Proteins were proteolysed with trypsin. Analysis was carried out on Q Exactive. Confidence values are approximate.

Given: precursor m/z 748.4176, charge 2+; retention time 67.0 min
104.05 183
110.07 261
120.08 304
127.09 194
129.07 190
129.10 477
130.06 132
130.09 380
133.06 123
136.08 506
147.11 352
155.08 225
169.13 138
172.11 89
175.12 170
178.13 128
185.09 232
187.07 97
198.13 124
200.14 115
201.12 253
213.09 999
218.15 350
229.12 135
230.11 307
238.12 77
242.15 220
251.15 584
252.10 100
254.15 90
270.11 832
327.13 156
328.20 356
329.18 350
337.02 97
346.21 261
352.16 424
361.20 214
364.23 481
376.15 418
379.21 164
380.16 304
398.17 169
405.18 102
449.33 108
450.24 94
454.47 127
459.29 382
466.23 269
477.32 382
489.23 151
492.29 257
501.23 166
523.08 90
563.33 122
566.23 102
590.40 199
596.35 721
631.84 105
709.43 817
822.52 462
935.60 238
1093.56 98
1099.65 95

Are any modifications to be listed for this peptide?
No reportable modification.

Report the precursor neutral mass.
Take the m/z, subtract 1.00728, multiply what remains by 2, and you get 1494.821 Da.

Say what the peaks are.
{"y1": 147.11, "y2": 218.15, "y3": 346.21, "y4": 459.29, "y5": 596.35, "y6": 709.43, "y7": 822.52, "y8": 935.60, "b2": 129.07, "b5": 398.17, "y1-H2O": 129.10, "y1-NH3": 130.09, "y2-H2O": 200.14, "y2-NH3": 201.12, "y3-H2O": 328.20, "y3-NH3": 329.18, "b5-H2O": 380.16, "int(GPD)": 270.11, "int(GGPD)": 327.13, "int(ILH)": 364.23, "int(PDY)": 376.15, "int(HLQ)": 379.21, "int(HLQA)": 450.24, "int(LILH)": 477.32, "int(LHLQ)": 492.29, "imm(H)": 110.07, "imm(Y)": 136.08}

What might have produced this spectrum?
AGGPDYLILHLQAK
Reliability: high
Could also be: n/a

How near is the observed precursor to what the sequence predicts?
Error +0.8 ppm vs. calculated m/z 748.4170.

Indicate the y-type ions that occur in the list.
y1, y2, y3, y4, y5, y6, y7 and y8.

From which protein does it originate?
1-pyrroline-5-carboxylate dehydrogenase (pruA_2, A0AAX6BNM6), residues 503 to 516 (shared; other genes: 1).